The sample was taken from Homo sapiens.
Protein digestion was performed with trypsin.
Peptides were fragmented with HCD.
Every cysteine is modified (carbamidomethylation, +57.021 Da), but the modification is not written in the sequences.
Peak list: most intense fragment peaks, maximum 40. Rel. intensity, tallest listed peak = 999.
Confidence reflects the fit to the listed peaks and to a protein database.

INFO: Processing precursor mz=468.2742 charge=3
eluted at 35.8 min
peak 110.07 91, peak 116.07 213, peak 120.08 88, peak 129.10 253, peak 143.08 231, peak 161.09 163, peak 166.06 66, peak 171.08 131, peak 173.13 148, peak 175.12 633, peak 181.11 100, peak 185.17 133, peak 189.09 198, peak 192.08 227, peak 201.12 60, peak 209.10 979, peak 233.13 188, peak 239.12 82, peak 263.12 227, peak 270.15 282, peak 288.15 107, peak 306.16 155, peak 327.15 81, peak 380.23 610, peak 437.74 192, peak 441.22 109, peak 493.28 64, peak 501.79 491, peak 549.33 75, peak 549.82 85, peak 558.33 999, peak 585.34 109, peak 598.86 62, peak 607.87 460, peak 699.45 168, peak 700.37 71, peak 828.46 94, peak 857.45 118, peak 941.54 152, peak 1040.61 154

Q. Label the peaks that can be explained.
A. y1 +R 175.12; y6 2+ 380.23; y7 2+ +D 437.74; y8 2+ +K 501.79; y9 2+ +L 558.33; y10 2+ +V 607.87; b2 +ST 189.09; y7-NH3 857.45; y8-NH3 2+ 493.28; y9-H2O 2+ 549.33; y9-NH3 2+ 549.82; y10-H2O 2+ 598.86; b2-H2O 171.08; b3-H2O 270.15; a2 161.09; internal-TV-CO 173.13; internal-TV 201.12

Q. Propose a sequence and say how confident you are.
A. STVLKDVLRTDR, 99%

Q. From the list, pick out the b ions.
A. b2.

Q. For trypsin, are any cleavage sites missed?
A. n = 2; after K5 and R9.